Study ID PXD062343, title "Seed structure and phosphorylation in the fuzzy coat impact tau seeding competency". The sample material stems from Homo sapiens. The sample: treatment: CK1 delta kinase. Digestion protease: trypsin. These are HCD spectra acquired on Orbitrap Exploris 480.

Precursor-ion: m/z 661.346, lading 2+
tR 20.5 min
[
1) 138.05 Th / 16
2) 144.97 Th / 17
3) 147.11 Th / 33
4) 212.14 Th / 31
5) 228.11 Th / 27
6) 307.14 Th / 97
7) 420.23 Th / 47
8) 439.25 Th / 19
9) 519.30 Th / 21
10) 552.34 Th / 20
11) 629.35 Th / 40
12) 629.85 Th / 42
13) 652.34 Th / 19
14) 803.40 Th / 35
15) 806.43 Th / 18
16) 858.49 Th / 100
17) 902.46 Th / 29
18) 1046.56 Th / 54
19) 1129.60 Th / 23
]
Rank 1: KM[+15.9949]STPIEVLC[+57.0215]K - almost certain, 99%
Formula: C56H100N14O18S2
Monoisotopic mass: 1320.6781 Da
Share of listed intensity explained: 86%
Cleavages seen: 6 of 10
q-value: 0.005
Stretches of unproven order: K1-M2, S3-T4, P5-E7
Labelled peaks: y(7) 858.49, y(2) 307.14, y(9) 1046.56, y(3) 420.23, p-CH4SO^2+ 13C 629.85, p-CH4SO^2+ 629.35, b(7) 803.40, y(1) 147.11, b(2)-CH4SO 212.14, b(8) 902.46, y(10)-CH4SO 1129.60, y(4) 519.30, int PIEVL 552.34, p-H2O^2+ 652.34